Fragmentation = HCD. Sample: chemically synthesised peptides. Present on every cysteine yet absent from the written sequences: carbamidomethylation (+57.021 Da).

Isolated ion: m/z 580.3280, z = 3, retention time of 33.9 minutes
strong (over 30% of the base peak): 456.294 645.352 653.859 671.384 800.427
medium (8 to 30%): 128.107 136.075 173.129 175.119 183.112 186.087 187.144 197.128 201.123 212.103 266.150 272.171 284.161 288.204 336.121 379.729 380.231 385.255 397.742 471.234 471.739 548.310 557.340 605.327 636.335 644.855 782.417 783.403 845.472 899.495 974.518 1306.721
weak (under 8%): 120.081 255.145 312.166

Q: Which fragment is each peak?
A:
- 175.119: y1+
- 272.171: y2+
- 385.255: y3+
- 456.294: y4+
- 557.340: y5+
- 671.384: y6+
- 800.427: y7+
- 899.495: y8+
- 201.123: b2+
- 255.145: y2-NH3+
- 782.417: y7-H2O+
- 783.403: y7-NH3+
- 548.310: y10-H2O++
- 605.327: y11-H2O++
- 1306.721: y12-H2O+
- 653.859: y12-H2O++
- 183.112: b2-H2O+
- 284.161: b3-H2O+
- 173.129: a2+
- 212.103: internal-PN

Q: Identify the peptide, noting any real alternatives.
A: VTTLPNTLVENTALPR
Est. probability: 0.99
Close rivals: none in contention